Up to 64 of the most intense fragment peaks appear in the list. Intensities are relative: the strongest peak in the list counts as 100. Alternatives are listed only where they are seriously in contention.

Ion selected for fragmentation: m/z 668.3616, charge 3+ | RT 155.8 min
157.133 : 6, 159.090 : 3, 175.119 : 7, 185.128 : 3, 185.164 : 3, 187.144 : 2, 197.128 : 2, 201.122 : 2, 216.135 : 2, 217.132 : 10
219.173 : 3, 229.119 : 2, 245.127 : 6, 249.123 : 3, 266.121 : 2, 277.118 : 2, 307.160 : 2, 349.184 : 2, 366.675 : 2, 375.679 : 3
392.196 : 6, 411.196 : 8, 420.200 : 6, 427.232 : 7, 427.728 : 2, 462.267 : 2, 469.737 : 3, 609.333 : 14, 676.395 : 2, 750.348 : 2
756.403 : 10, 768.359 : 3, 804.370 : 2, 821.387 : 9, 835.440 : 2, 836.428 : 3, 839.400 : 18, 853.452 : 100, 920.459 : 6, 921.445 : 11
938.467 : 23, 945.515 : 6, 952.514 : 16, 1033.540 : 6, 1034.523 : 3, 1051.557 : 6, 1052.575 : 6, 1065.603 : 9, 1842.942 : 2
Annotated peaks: y1+ 175.119; internal VP 197.128; internal SL 201.122; y2-NH3+ 245.127; b2+ 266.121; y3+ 349.184; b8-H2O++ 375.679; internal PFF 392.196; b9-H2O++ 411.196; b9++ 420.200; y7++ 427.232; y4+ 462.267; b10++ 469.737; y5+ 609.333; b8-H2O+ 750.348; y6+ 756.403; b8+ 768.359; b9-H2O+ 821.387; y7-H2O+ 835.440; y7-NH3+ 836.428; b9+ 839.400; y7+ 853.452; b10-H2O+ 920.459; b10-NH3+ 921.445; b10+ 938.467; y8+ 952.514; b11-H2O+ 1033.540; b11-NH3+ 1034.523; b11+ 1051.557; y9+ 1065.603
ID: QHAGSLSSAVLVPFFLSSR (99%)
PTMs: none
Elemental formula: C91H143N25O26
Precursor error: -0.3 ppm
Explained intensity: 83%
Bonds covered: 11 of 18
From protein: EH domain-containing and endocytosis protein 1 (EDE1, P34216)
Protein positions: 291-309
Protein's organism: Saccharomyces cerevisiae
Observed mass: 2002.063 Da
Order not fixed by the main ion series: Q1-H2, A3-S8

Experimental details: Organism: Saccharomyces cerevisiae. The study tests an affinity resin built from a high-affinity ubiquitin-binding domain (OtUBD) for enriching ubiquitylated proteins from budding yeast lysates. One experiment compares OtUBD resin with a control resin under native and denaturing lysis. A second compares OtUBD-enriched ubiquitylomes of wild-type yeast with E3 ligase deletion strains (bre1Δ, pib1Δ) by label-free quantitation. Yeast grown in YPD to mid-log phase and lysed by cryogrinding with NEM. Lysate was native or urea-denatured, then pulled down with OtUBD or control resin and eluted with glycine pH 2.5. Proteins were MMTS-alkylated, trypsin-digested and analysed by LC-MS/MS on a Q Exactive. enzyme=trypsin. Which instrument? Q Exactive.